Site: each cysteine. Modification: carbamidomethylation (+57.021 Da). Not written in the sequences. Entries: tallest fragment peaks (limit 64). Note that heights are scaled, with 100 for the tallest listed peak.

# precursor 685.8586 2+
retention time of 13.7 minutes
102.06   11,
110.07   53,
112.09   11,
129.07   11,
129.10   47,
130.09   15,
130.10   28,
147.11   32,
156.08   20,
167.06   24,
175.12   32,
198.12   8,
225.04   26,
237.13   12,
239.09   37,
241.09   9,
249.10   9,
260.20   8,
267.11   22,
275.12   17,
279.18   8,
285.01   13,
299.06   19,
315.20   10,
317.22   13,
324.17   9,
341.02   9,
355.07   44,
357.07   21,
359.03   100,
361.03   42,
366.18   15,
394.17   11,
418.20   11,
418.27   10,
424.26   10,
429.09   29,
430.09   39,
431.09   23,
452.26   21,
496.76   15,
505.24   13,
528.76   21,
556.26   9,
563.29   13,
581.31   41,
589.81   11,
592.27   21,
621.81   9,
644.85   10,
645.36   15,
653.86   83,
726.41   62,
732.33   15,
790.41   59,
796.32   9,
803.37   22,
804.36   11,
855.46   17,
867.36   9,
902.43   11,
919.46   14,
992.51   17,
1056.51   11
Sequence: KSVHEPM[+15.9949]QTGLK (confident)
Mods: oxidation on M7
Intensity explained: 46%
Backbone bonds with an ion: 8 of 11
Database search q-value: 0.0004
Residues the ladder does not order: S2-V3, P6-Q8
Fragment assignments:
ion	m/z
imm E	102.06
imm H	110.07
y1-H2O	129.10
y1-NH3	130.09
y1	147.11
b2-H2O	198.12
y2	260.20
b3	315.20
y3	317.22
internal SVH	324.17
internal VHE	366.18
y4	418.27
a4	424.26
b4	452.26
y9-CH4SO++	496.76
y9++	528.76
b5-H2O	563.29
b5	581.31
y11-CH4SO++	589.81
y11++	621.81
precursor-CH4SO++	653.86
y7-CH4SO	726.41
y7	790.41
y8-CH4SO	855.46
y8-NH3	902.43
y8	919.46
y9-CH4SO	992.51
y9	1056.51

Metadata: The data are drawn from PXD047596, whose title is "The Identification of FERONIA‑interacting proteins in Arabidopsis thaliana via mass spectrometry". Sample from Arabidopsis thaliana. Protein cleavage by trypsin. The measurements used Q Exactive HF-X as the mass spectrometer and HCD for fragmentation.